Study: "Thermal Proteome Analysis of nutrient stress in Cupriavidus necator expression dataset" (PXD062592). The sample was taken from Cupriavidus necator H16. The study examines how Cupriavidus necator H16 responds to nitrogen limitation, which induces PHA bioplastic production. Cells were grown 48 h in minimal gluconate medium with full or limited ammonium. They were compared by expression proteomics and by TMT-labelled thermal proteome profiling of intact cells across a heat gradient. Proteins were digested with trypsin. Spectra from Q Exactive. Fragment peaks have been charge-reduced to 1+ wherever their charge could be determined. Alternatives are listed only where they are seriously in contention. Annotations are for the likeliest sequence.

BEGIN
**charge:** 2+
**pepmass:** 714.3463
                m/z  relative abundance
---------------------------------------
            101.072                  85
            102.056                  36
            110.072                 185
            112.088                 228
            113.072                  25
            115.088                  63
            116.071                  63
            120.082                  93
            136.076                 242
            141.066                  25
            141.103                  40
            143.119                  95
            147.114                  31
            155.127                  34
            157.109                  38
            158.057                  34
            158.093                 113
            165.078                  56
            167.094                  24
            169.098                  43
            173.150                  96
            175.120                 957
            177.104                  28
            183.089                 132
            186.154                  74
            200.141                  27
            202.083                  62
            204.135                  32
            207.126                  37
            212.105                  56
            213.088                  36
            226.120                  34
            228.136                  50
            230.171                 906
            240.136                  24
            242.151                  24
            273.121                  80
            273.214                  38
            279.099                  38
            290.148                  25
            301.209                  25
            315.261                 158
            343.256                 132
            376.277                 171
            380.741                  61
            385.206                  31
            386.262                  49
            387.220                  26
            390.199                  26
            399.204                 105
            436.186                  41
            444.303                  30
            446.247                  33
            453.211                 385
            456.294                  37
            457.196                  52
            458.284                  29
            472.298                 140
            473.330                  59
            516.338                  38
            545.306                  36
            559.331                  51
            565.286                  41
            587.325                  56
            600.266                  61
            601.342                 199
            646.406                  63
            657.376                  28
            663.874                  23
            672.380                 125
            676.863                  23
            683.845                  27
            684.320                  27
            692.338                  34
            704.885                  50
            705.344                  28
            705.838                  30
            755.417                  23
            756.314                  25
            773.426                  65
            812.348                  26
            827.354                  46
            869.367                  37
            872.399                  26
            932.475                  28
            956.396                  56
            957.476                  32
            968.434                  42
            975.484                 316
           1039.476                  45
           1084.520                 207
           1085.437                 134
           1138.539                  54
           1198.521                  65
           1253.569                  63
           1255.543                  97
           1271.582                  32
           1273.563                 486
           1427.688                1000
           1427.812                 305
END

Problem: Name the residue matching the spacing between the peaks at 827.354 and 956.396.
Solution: The difference is 129.042, which corresponds to glutamate (E), residue mass 129.043.

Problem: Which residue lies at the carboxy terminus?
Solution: R, arginine.

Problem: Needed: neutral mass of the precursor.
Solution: Using (m/z − 1.00728) × 2, the mass is 1426.678 Da.

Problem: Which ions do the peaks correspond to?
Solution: 175.120: y1 +R, 290.148: y2 +D, 453.211: y3 +Y, 756.314: y6 +TSD, 827.354: y7 +A, 956.396: y8 +E, 1085.437: y9 +E, 343.256: b1 +[+229.1629]-I, 472.298: b2 +E, 601.342: b3 +E, 672.380: b4 +A, 773.426: b5 +T, 975.484: b7 +SD, 1138.539: b8 +Y, 1253.569: b9 +D, 157.109: y1-H2O, 158.093: y1-NH3, 273.121: y2-NH3, 436.186: y3-NH3, 755.417: b5-H2O, 957.476: b7-H2O, 315.261: a1, 444.303: a2, 705.344: precursor-H2O(2+), 705.838: precursor-NH3(2+), 1427.688: precursor, 102.056: immonium E, 112.088: immonium R-NH3, 136.076: immonium Y, 230.171: cleaved tag

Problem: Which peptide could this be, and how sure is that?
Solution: [+229.1629]-IEEATSDYDR, firm, 99%

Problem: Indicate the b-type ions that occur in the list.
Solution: b1, b2, b3, b4, b5, b7, b8 and b9.

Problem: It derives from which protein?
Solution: Chaperonin GroEL (groEL, Q0KDR7), residues 353 to 362.